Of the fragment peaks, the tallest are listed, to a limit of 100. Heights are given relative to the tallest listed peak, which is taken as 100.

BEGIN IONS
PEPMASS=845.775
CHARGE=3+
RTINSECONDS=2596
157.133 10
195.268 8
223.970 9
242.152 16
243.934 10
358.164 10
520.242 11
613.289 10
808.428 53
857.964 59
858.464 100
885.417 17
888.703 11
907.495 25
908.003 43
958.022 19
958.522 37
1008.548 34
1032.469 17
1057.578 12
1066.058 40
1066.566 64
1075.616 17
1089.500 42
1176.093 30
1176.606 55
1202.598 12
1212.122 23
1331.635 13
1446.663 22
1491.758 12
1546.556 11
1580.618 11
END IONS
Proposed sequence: IAGYDTTVVGVFPDEVLDVVDRR
Probability correct: 90%
Not ruled out: none close
Elemental formula: C113H179N29O37 | Source protein: N-glycosyltransferase (FEAC_09540, A0A0D8FY92) | Residues: 183-205 | Order not fixed by the main ion series: I1-A2, G10-R23
Labelled peaks:
ion	m/z
y(14)++	808.428
y(15)++ +V	857.964
y(16)++ +V	907.495
y(17)++ +T	958.022
y(18)++ +T	1008.548
y(19)++ +D	1066.058
y(21)++ +GY	1176.093
b(3) +IAG	242.152
b(5) +YD	520.242
a(2)	157.133
y(15)++ iso1	858.464
y(16)++ iso1	908.003
y(17)++ iso1	958.522
y(19)++ iso1	1066.566
Another precursor seems to contribute: LMDELGFFEEAAYR, 2+, precursor 845.89. Ions: y(7) 885.417, y(9) 1089.500, y(11) 1331.635, y(12) 1446.663

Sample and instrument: Source organism: Ferrimicrobium acidiphilum DSM 19497. Recorded for this sample: strain: DSM 19497; material: cells. Enzyme: trypsin. The instrument in this experiment was Orbitrap Fusion; ions were fragmented by HCD.